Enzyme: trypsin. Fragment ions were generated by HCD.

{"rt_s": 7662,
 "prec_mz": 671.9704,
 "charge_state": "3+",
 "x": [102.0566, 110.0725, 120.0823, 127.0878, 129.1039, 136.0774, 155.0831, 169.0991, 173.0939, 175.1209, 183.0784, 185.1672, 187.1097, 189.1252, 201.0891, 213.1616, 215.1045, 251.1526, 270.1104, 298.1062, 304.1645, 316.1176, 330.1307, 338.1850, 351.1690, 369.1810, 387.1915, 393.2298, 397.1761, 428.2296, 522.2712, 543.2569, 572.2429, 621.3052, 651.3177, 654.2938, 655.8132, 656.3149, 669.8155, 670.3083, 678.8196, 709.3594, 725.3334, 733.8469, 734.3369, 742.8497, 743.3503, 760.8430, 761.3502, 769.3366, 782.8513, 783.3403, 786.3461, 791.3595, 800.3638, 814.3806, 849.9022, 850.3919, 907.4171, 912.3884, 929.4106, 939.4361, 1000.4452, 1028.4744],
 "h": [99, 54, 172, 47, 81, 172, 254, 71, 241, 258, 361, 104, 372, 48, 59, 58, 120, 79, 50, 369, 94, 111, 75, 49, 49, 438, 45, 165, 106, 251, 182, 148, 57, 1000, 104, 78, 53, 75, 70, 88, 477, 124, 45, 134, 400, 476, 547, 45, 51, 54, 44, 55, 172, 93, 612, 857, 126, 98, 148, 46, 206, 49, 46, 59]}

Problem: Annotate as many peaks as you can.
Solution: 175.1209 is y1 +R, 393.2298 is y3 +FA, 522.2712 is y4 +E, 651.3177 is y5 +E, 814.3806 is y6 +Y, 929.4106 is y7 +N[+0.9840], 1028.4744 is y8 +V, 621.3052 is y10(2+) +GR, 678.8196 is y11(2+) +D, 742.8497 is y12(2+) +Q, 800.3638 is y13(2+) +D, 849.9022 is y14(2+) +V, 907.4171 is y15(2+) +D, 201.0891 is b2 +EA, 316.1176 is b3 +D, 543.2569 is b10(2+), 912.3884 is y7-NH3, 669.8155 is y11-H2O(2+), 670.3083 is y11-NH3(2+), 733.8469 is y12-H2O(2+), 734.3369 is y12-NH3(2+), 791.3595 is y13-H2O(2+), 183.0784 is b2-H2O, 298.1062 is b3-H2O, 397.1761 is b4-H2O, 102.0566 is a1, 173.0939 is a2, 187.1097 is int(DV-CO), 215.1045 is int(DV), 330.1307 is int(DVD), 428.2296 is int(DGRV), 120.0823 is imm(F), 136.0774 is imm(Y), 743.3503 is y12(2+) iso1

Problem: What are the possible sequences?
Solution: EADVDQDGRVN[+0.9840]YEEFAR
Assignment confidence: almost certain, 99%